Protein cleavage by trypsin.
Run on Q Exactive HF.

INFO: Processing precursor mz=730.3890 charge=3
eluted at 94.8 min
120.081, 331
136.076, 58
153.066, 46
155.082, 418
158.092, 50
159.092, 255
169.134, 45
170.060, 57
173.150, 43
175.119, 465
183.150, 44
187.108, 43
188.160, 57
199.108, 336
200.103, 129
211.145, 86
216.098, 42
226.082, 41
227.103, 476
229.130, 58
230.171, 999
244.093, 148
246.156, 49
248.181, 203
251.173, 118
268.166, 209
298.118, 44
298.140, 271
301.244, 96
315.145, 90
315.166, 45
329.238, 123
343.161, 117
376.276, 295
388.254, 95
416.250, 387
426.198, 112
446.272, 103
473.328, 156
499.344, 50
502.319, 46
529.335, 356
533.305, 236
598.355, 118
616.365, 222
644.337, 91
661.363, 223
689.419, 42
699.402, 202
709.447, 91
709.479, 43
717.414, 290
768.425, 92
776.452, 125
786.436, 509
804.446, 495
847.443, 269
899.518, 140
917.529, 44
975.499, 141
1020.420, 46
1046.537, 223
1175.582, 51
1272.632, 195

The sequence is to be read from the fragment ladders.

Converting the precursor at m/z 730.3890 (3+) to neutral mass gives 2188.145 Da.

Stepping through the y ions from the C-terminus, beginning from water plus a proton (19.018):
y1 175.119: +156.101 = R
y2 246.156: +71.037 = A
y4 446.272: +200.116 = perhaps L/I + S, or T + V (order unknown)
y5 533.305: +87.033 = S
y6 661.363: +128.058 = Q
y7 847.443: +186.080 = W
y8 975.499: +128.056 = Q
y9 1046.537: +71.038 = A
y10 1175.582: +129.045 = E
y11 1272.632: +97.050 = P
The last y ion falls 916.52 short of MH+, which corresponds to residues left unassigned

In the b series, reading runs from the N-terminus and begins at a proton (1.007):
b1 416.250: +415.243 = W with the terminal +229.16
b2 529.335: +113.085 = L/I
b3 616.365: +87.030 = S
b4 717.414: +101.049 = T
b5 804.446: +87.032 = S
b6 917.529: +113.083 = L/I

The steps fix [+229.1629]-WLSTSLPEAQWQS<gap 200.116>AR, where a mass stands for residues that they leave open. Each L may be isoleucine.

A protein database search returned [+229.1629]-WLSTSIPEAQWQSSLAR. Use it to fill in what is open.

200.116: SL, 200.116 by calculation
Its calculated mass is 2188.148 Da, and the precursor gives 2188.145.

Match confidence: 99%
Peak annotations: 158.09 y1-NH3+; 159.09 Imm-W; 175.12 y1+; 183.15 int IP-CO; 199.11 int PE-CO; 200.10 int AQ; 211.15 int IP; 216.10 int QS; 227.10 int PE; 229.13 y2-NH3+; 230.17 tag ion; 246.16 y2+; 298.14 int PEA; 315.15 int QW; 388.25 a1+; 416.25 b1+; 426.20 int PEAQ; 446.27 y4+; 529.34 b2+; 533.31 y5+; 598.36 b3-H2O+; 616.37 b3+; 644.34 y6-NH3+; 661.36 y6+; 689.42 a4+; 699.40 b4-H2O+; 717.41 b4+; 776.45 a5+; 786.44 b5-H2O+; 804.45 b5+; 847.44 y7+; 899.52 b6-H2O+; 917.53 b6+; 975.50 y8+; 1046.54 y9+; 1175.58 y10+; 1272.63 y11+